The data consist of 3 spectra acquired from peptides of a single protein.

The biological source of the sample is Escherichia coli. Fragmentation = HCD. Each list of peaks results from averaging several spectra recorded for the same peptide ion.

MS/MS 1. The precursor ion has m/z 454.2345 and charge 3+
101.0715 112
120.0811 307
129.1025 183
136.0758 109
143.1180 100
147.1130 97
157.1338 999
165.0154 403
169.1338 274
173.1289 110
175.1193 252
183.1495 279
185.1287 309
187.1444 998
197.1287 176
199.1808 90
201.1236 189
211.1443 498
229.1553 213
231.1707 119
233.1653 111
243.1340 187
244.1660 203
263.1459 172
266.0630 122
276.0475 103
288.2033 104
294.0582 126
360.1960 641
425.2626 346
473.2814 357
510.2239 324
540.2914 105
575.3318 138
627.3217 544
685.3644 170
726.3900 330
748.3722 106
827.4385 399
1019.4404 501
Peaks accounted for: 157.1338 a2; 175.1193 y1; 185.1287 b2; 288.2033 y2; 425.2626 y3; 540.2914 y4; 627.3217 y5; 726.3900 y6; 827.4385 y7
Possible sequences: {"ALTIC[Dioxidation]TVSDHIR": "99%"}

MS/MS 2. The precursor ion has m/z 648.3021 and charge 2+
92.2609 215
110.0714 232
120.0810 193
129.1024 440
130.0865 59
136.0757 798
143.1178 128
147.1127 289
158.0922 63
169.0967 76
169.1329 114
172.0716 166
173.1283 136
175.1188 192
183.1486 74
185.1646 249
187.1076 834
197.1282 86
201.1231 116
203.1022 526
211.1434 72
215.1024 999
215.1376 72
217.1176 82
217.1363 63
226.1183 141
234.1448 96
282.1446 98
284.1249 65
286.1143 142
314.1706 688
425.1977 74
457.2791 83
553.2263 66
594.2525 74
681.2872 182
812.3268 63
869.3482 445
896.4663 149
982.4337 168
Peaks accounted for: 129.1024 y1-18; 130.0865 y1-17; 147.1127 y1; 187.1076 a2; 215.1024 b2; 217.1176 y2-17; 234.1448 y2; 314.1706 b3; 553.2263 y5; 681.2872 y7; 812.3268 y8; 869.3482 y9; 982.4337 y10
Possible sequences: {"DVVIGMGACTDSK": "99%"}

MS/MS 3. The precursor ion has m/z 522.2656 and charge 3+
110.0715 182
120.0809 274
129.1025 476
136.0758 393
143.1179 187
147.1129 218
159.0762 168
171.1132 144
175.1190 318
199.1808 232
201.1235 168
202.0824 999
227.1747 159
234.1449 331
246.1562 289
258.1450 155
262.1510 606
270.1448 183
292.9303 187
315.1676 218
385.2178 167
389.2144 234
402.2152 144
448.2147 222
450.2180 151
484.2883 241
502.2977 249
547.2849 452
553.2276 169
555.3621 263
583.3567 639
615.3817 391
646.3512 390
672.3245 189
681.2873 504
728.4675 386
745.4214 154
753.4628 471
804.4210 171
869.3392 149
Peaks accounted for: 129.1025 y1-18; 147.1129 y1; 234.1449 y2; 385.2178 b3; 450.2180 y4; 484.2883 b4; 553.2276 y5; 555.3621 a5; 583.3567 b5; 681.2873 y7; 753.4628 b7
Possible sequences: {"LRDVVIGMGACTDSK": "99%"}

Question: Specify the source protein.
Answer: Purine nucleoside phosphorylase DeoD-type (deoD, P0ABP8).

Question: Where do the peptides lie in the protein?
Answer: LRDVVIGMGACTDSK (101-115), DVVIGMGACTDSK (103-115), ALTICTVSDHIR (197-208).

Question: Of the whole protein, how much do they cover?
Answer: The peptides cover 27 of the 239 residues, i.e. 11%.